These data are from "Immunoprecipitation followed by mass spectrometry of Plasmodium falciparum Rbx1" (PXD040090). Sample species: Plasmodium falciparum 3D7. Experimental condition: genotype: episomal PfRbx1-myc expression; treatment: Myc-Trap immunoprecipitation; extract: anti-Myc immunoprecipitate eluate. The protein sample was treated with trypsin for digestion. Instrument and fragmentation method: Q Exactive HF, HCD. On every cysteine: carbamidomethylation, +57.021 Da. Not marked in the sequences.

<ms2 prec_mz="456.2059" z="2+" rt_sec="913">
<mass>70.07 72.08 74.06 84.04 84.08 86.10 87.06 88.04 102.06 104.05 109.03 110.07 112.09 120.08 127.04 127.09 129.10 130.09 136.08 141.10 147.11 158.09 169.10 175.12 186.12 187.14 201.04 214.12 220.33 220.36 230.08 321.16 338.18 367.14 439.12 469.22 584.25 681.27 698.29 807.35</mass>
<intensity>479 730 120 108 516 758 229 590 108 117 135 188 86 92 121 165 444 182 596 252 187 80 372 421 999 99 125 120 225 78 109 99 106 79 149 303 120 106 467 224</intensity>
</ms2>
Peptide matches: {"NVNDMYR": "99%"}
Molecular formula: C37H58N12O13S | Monoisotopic mass: 910.3967 Da | Precursor error: +0.6 ppm | Share of listed intensity explained: 50% | Bonds covered: 5 of 6 | Species: Plasmodium falciparum
Identified fragments: y(1) 175.12, y(2) 338.18, y(3) 469.22, y(4) 584.25, y(5) 698.29, b(2) 214.12, y(1)-17 158.09, y(2)-17 321.16, y(5)-17 681.27, a(1) 87.06, a(2) 186.12, int ND 230.08, immonium V 72.08, immonium D 88.04, immonium M 104.05, immonium R-17 112.09, immonium Y 136.08